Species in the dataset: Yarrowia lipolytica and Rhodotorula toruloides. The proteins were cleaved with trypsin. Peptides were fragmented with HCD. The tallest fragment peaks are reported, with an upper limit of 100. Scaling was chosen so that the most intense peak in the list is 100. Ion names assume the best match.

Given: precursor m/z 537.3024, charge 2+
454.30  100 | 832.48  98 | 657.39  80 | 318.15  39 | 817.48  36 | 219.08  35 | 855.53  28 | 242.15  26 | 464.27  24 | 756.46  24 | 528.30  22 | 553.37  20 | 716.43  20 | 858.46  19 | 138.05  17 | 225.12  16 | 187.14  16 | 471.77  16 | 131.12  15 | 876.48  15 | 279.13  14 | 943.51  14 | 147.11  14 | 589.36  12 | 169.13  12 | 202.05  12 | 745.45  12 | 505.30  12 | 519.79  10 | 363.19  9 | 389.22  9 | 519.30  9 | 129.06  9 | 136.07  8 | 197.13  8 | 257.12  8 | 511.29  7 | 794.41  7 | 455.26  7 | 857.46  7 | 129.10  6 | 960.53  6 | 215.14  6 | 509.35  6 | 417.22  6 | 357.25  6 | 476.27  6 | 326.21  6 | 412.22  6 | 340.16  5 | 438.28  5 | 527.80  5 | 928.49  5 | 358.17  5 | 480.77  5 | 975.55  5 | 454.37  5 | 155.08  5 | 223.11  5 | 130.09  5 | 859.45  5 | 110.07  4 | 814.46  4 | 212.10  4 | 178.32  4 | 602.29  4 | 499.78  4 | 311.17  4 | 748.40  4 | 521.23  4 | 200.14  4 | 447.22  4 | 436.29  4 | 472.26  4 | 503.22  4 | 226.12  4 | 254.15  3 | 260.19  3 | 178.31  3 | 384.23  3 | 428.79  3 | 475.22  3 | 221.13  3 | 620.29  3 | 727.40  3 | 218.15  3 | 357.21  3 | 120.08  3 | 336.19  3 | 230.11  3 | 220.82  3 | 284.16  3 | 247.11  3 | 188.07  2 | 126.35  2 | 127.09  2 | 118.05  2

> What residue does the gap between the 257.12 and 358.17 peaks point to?
Observed difference: 101.05. Matching residue: threonine (T). Residue mass: 101.05.

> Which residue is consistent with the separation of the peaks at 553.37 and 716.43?
Here the gap is 163.06, a match for tyrosine (Y) with its residue mass of 163.06.

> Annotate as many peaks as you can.
| m/z | ion |
|---|---|
| 454.30 | y4 |
| 817.48 | y7 |
| 464.27 | y8-H2O^2+ |
| 528.30 | precursor-H2O^2+ |
| 553.37 | y5 |
| 716.43 | y6 |
| 147.11 | y1 |
| 129.06 | b2 |
| 136.07 | Y immonium |
| 257.12 | b3 |
| 129.10 | y1-H2O |
| 357.25 | y3 |
| 340.16 | b4-H2O |
| 358.17 | b4 |
| 130.09 | y1-NH3 |
| 602.29 | b6-H2O |
| 499.78 | y9-H2O^2+ |
| 521.23 | b5 |
| 436.29 | y4-H2O |
| 503.22 | b5-H2O |
| 260.19 | y2 |
| 620.29 | b6 |

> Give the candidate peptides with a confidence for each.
{"GAQTYVPPLK": "99%"}
Apparently also in the isolation window: LQSGVLLSEK, charge 2, m/z 537.31; its peaks: b2 242.15, y3 363.19, y4 476.27, y5 589.36, y7 745.45, y8 832.48, y9 960.53